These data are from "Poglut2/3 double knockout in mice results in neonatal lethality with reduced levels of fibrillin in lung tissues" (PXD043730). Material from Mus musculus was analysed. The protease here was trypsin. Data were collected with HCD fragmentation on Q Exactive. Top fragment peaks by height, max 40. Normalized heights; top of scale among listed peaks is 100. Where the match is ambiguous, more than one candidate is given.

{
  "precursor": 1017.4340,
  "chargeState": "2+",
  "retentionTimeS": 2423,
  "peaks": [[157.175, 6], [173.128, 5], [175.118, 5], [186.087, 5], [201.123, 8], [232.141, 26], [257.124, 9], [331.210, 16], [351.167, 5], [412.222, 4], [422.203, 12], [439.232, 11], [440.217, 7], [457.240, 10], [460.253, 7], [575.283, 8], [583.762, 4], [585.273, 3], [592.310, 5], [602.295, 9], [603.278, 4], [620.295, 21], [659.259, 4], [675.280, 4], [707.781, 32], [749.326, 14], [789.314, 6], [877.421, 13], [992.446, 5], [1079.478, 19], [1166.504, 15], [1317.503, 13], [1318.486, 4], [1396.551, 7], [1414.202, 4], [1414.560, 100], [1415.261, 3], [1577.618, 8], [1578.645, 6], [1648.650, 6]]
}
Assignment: SLGQAYPC[Trioxidation]SSDKEC[Carbamidomethyl]EVGR - 0.90
Modified residues: trioxidation on C8 and carbamidomethylation on C14
Chemical formula: C80H128N24O34S2
Calculated mass: 2032.8466 Da
Precursor error: +3.4 ppm
Share of listed intensity explained: 87%
Bond coverage: 15 of 17
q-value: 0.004
Protein match: Dickkopf-related protein 2 (Dkk2, Q9QYZ8)
Protein positions: 71-88
Measured neutral mass: 2032.853 Da
Order not shown by the fragments: S1-L2, G3-Q4
Peak identities:
a2 173.13
y1 175.12
internal GQ 186.09
b2 201.12
y2 232.14
internal GQA 257.12
y3 331.21
b5-H2O 439.23
b5-NH3 440.22
b5 457.24
y4 460.25
y10^2 583.76
a6 592.31
b6-H2O 602.30
b6-NH3 603.28
b6 620.30
y11^2 659.26
b13^2 707.78
y6 749.33
y13^2 789.31
y7 877.42
y8 992.45
y9 1079.48
y10 1166.50
y11 1317.50
b13-H2O 1396.55
b13 1414.56
y13 1577.62
y14 1648.65